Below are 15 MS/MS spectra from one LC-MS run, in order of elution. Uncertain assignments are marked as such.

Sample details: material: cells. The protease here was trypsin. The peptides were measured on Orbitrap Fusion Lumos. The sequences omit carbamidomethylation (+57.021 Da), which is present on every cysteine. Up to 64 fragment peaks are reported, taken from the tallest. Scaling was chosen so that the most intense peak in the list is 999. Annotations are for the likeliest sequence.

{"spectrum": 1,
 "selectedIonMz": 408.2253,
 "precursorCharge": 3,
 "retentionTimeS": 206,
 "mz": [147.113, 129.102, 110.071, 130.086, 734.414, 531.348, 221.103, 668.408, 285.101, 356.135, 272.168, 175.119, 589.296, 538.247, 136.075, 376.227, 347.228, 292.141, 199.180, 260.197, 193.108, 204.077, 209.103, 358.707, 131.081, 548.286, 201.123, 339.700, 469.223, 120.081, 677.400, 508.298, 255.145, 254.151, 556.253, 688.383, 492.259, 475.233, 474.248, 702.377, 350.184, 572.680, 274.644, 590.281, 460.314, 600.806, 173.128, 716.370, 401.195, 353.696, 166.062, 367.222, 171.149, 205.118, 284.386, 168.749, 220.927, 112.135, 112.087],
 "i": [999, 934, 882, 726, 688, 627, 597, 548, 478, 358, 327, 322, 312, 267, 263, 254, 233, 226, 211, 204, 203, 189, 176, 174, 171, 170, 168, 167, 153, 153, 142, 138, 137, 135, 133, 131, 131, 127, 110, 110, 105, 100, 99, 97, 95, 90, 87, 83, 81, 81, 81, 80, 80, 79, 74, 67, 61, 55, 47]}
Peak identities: none made
Peptide: no confident match

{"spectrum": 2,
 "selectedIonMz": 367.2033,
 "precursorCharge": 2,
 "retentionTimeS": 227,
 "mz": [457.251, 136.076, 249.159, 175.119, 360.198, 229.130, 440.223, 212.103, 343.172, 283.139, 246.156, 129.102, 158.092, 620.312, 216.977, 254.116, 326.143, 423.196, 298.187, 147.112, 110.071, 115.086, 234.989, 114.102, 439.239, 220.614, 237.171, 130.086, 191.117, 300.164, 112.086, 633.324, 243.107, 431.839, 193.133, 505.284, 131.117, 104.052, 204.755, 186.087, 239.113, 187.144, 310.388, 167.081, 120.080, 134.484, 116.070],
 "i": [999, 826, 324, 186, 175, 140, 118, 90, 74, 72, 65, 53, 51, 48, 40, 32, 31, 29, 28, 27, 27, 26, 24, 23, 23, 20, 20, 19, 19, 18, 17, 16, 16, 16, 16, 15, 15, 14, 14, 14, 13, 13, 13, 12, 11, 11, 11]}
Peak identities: none made
Peptide: unidentified

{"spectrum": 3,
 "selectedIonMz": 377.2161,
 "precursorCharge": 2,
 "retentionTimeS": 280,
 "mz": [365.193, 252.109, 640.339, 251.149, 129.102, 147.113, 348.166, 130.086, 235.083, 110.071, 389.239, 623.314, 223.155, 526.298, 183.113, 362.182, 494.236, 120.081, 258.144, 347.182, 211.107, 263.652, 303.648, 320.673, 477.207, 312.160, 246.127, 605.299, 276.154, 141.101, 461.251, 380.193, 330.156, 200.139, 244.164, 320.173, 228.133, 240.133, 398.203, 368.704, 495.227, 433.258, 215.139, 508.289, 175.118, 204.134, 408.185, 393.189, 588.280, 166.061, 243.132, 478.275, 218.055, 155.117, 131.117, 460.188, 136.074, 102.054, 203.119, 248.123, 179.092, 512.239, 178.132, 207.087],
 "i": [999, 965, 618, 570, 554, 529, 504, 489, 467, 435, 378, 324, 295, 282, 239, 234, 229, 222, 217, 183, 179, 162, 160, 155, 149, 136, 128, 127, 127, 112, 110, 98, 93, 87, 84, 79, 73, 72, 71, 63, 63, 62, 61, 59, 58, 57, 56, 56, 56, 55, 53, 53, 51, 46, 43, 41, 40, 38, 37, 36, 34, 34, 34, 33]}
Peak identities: none made
Peptide: unknown

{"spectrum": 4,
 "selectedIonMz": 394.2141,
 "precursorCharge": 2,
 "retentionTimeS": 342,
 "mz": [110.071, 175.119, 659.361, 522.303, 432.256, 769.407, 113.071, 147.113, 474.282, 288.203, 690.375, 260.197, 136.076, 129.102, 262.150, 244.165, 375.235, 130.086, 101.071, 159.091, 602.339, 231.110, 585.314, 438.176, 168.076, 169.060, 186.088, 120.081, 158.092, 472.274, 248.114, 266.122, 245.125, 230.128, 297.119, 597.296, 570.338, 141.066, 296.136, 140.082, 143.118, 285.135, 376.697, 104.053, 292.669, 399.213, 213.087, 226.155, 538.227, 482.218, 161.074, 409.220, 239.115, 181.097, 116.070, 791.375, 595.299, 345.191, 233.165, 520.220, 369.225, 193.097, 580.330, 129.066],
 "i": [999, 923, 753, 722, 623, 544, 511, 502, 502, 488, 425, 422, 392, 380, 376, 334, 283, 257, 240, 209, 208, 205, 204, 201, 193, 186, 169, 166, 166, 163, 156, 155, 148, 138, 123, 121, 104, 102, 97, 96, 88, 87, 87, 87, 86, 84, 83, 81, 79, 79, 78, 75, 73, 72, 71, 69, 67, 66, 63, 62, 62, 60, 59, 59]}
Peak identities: none made
Peptide: unknown

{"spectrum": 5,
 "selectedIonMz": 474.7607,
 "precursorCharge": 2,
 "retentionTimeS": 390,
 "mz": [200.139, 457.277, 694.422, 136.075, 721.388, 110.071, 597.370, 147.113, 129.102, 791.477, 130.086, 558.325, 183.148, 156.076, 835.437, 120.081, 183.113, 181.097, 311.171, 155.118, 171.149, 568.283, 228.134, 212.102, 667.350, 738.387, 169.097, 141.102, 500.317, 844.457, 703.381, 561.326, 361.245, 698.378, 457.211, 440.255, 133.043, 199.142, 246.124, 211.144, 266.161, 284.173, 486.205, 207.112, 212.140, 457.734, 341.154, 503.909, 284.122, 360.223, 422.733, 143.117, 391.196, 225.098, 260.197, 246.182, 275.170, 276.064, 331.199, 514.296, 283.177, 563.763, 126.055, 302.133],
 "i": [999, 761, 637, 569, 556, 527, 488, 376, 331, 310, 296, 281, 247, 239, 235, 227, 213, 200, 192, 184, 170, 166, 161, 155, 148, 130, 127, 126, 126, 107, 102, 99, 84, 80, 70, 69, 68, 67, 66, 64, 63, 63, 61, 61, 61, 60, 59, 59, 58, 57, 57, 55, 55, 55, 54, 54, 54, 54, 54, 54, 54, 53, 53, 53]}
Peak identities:
147.113: y1
246.182: y2
360.223: y3
457.277: y4
558.325: y5
721.388: y6
228.134: b2
391.196: b3
129.102: y1-H2O
130.086: y1-NH3
440.255: y4-NH3
703.381: y6-H2O
200.139: a2
311.171: int(PNV)
136.075: Imm-Y
Peptide: NLYTPNVK (0.95)
Modified residues: none; Calculated monoisotopic mass: 947.5076 Da; Explained intensity: 43%

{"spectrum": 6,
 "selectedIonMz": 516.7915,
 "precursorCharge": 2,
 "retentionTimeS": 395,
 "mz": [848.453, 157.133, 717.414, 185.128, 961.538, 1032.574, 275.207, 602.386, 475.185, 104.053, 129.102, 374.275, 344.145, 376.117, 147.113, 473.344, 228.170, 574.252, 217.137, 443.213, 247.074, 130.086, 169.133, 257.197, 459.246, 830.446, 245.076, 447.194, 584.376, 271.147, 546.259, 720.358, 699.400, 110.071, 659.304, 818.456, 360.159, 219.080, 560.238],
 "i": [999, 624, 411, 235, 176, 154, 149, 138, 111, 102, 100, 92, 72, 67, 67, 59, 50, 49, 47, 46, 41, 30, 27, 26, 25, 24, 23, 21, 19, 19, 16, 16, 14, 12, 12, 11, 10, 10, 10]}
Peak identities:
717.414: y5
848.453: y6
961.538: y7
185.128: b2
546.259: b5
699.400: y5-H2O
830.446: y6-H2O
157.133: a2
1032.574: parent
104.053: Imm-M
Peptide: ALMETRRR (0.50) / anything else (0.50)

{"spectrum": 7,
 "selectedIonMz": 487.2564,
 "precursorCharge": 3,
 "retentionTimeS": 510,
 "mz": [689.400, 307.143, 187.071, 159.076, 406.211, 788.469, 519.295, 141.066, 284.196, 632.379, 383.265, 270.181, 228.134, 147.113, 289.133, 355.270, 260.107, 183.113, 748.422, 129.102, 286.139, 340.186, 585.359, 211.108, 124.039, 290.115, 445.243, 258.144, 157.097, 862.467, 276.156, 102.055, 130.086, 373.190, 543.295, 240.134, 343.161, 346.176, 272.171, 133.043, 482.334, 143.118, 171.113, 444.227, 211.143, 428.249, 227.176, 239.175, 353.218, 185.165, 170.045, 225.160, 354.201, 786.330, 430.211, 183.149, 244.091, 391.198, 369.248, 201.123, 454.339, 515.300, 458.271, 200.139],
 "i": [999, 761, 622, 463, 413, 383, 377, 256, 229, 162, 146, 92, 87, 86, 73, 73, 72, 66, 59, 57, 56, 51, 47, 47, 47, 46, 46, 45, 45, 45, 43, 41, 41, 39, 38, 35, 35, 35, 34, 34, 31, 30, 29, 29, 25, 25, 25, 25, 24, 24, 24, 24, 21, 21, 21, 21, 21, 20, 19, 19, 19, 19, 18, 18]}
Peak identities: none made
Peptide: no reliable match

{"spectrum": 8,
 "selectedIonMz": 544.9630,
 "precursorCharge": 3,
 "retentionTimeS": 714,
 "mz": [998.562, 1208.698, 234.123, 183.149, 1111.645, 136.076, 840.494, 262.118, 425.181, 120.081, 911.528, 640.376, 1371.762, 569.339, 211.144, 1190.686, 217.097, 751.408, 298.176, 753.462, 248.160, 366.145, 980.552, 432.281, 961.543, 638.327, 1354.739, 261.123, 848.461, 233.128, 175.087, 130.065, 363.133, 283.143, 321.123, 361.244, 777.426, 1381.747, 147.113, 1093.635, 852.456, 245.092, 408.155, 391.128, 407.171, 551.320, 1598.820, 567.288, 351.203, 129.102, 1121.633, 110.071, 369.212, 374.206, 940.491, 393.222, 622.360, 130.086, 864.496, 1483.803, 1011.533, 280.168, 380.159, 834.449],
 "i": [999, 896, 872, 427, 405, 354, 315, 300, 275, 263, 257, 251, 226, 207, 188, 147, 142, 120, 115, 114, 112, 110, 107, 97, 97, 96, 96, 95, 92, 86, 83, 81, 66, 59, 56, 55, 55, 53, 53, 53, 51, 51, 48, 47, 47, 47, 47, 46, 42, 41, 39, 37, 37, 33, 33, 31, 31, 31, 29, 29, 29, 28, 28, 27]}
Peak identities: none made
Peptide: unknown

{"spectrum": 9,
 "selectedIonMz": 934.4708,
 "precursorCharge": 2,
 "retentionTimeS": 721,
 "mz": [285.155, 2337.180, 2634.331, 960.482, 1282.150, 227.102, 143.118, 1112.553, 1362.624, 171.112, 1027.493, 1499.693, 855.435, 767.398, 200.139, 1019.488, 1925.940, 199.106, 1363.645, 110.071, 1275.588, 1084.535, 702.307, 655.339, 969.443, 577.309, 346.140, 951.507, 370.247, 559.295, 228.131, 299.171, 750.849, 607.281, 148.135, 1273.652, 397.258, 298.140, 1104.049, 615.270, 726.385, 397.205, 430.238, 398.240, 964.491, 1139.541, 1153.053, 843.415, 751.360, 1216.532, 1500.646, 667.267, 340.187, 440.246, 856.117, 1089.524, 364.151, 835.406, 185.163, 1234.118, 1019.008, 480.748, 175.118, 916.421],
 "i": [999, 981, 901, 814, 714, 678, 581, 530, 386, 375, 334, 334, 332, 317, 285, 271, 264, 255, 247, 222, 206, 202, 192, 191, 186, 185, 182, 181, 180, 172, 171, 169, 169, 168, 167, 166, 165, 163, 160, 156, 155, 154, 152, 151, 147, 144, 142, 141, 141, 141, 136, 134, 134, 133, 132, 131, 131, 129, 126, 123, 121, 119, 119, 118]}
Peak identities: none made
Peptide: unknown

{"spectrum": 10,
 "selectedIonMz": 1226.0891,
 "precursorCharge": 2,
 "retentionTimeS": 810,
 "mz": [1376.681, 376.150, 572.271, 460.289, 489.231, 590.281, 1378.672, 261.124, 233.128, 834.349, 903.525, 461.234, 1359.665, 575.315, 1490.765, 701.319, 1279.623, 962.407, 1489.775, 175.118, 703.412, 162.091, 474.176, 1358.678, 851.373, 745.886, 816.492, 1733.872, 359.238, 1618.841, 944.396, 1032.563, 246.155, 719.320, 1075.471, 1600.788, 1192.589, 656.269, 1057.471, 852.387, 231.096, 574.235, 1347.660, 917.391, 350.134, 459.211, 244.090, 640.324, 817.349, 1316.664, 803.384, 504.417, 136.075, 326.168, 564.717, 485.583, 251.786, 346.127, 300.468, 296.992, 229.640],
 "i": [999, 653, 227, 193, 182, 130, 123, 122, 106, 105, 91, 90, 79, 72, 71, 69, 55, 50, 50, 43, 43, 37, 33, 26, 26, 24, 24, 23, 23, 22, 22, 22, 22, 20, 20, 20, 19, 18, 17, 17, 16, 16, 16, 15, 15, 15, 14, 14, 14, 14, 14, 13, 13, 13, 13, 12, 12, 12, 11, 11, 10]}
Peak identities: none made
Peptide: unassigned

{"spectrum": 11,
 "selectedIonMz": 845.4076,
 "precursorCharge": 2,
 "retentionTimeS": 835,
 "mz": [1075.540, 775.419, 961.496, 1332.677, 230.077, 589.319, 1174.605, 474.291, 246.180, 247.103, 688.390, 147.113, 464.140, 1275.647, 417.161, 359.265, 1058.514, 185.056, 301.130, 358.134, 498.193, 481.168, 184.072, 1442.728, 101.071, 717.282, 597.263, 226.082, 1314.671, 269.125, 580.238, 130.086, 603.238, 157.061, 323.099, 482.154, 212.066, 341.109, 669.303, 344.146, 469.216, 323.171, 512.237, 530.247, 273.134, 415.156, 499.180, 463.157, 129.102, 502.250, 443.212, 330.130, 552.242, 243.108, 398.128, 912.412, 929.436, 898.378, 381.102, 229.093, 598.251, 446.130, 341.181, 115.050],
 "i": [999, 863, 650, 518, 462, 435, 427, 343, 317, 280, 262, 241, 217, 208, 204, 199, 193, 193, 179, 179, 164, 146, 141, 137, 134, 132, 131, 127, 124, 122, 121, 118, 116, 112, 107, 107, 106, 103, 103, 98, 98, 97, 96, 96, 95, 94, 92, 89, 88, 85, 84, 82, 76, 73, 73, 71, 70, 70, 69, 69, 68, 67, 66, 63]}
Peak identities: none made
Peptide: unknown

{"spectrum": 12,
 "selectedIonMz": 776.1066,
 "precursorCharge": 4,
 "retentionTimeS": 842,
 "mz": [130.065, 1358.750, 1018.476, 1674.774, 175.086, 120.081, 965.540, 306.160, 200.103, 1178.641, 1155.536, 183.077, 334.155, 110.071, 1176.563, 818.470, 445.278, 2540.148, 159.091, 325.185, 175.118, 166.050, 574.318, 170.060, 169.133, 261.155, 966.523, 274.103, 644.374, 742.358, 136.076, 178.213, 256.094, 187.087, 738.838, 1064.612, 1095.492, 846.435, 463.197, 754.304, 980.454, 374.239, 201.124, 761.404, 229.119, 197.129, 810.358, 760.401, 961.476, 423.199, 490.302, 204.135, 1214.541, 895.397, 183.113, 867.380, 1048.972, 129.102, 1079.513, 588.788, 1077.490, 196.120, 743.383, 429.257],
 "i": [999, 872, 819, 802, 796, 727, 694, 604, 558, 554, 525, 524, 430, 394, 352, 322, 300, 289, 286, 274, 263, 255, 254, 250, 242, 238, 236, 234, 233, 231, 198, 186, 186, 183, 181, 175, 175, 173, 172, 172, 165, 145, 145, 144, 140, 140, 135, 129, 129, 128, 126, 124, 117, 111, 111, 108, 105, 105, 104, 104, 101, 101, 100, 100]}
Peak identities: none made
Peptide: not identified

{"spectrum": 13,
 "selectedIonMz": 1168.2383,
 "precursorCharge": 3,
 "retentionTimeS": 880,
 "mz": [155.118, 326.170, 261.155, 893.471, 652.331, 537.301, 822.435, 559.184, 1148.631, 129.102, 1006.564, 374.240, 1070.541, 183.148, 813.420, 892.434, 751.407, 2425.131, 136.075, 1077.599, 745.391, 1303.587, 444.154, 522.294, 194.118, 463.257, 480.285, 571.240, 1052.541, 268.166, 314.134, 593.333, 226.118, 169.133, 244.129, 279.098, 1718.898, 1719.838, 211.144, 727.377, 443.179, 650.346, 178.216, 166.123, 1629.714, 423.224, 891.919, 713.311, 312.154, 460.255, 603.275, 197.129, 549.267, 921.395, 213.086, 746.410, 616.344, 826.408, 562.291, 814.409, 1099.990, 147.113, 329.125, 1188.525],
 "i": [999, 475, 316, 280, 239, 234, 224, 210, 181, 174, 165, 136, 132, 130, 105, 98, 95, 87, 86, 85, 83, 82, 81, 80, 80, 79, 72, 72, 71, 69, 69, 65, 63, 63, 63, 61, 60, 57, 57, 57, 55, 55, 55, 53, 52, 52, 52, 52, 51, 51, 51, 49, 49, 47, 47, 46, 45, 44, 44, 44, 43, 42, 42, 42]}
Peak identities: none made
Peptide: no peptide assigned

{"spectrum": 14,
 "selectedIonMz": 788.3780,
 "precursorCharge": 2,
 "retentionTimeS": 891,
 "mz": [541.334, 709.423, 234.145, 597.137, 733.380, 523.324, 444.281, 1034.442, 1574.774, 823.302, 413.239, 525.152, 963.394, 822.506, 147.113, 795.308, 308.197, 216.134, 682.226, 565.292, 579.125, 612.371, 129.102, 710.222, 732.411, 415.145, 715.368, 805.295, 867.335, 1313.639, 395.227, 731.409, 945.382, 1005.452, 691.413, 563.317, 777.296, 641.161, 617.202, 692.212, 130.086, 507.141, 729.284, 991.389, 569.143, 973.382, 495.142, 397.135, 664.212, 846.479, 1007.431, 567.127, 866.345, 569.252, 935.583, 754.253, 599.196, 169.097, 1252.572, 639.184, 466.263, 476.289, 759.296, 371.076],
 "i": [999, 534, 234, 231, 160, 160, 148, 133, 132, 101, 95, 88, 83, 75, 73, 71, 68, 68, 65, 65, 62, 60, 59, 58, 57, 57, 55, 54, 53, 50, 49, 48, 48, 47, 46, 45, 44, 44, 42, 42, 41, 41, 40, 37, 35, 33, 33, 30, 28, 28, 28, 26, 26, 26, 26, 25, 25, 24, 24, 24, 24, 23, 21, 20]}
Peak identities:
147.113: y1
234.145: y2
733.380: y7
129.102: y1-H2O
130.086: y1-NH3
216.134: y2-H2O
715.368: y7-H2O
169.097: b2-NH3
Peptide: KGWNMEPPSSDISK (0.55) / anything else (0.45)

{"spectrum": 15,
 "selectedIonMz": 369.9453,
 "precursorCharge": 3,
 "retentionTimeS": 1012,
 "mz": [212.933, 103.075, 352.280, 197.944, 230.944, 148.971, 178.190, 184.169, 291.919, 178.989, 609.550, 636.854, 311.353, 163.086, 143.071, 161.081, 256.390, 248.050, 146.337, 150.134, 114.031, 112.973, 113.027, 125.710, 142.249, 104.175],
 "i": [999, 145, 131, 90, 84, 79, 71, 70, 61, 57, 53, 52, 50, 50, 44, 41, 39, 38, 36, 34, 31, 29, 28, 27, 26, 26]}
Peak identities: none made
Peptide: no reliable match